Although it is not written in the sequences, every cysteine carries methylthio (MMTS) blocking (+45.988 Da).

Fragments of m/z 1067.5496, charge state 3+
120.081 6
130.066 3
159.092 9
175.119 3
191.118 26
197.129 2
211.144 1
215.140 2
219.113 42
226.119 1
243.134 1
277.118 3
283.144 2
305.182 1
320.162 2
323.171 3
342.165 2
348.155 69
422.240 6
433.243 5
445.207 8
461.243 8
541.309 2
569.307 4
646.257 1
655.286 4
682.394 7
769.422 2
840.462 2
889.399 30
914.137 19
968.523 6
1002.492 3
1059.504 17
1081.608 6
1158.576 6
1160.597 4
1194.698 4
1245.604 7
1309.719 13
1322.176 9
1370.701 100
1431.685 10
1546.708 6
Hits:
#1 AFEIPPQVFISAQLLDWSVGLPHGYMER (90%)
Modifications: none
Formula: C150H222N36O40S
Precursor error: +3.3 ppm
Cleavages seen: 13 of 27
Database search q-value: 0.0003
Peak assignments:
120.081 6 Imm-F
130.066 3 unknown
159.092 9 Imm-W
175.119 3 y1
191.118 26 a2
197.129 2 unknown
211.144 1 internal-IP
215.140 2 internal-EI-CO
219.113 42 b2
226.119 1 internal-PQ
243.134 1 internal-EI
277.118 3 internal-FE
283.144 2 unknown
305.182 1 unknown
320.162 2 a3
323.171 3 internal-PPQ
342.165 2 unknown
348.155 69 b3
422.240 6 internal-PPQV
433.243 5 a4
445.207 8 y7^2
461.243 8 b4
541.309 2 unknown
569.307 4 internal-PPQVF
646.257 1 unknown
655.286 4 y5
682.394 7 internal-PPQVFI
769.422 2 unknown
840.462 2 unknown
889.399 30 y7
914.137 19 unknown
968.523 6 unknown
1002.492 3 y8
1059.504 17 y9
1081.608 6 unknown
1158.576 6 y10
1160.597 4 unknown
1194.698 4 unknown
1245.604 7 y11
1309.719 13 unknown
1322.176 9 y23^2
1370.701 100 y24^2
1431.685 10 y12
1546.708 6 y13

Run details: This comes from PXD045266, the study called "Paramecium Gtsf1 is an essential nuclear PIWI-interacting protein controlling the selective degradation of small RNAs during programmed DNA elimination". The sample analysed here came from Paramecium triaurelia. Anti-FLAG M2 agarose IP of whole-cell lysates; on-bead TCEP/MMTS reduction-alkylation and trypsin digestion; nano-LC RP-18 (0-35% ACN, 160 min) on an Orbitrap Elite with data-dependent MS/MS; label-free quantification. Experimental condition: strain: 51; material: whole cells; time: about 1.5 h before onset of autogamy; extract: anti-FLAG immunoprecipitation. Proteolysis: trypsin. For these measurements the instrument was LTQ Orbitrap Elite.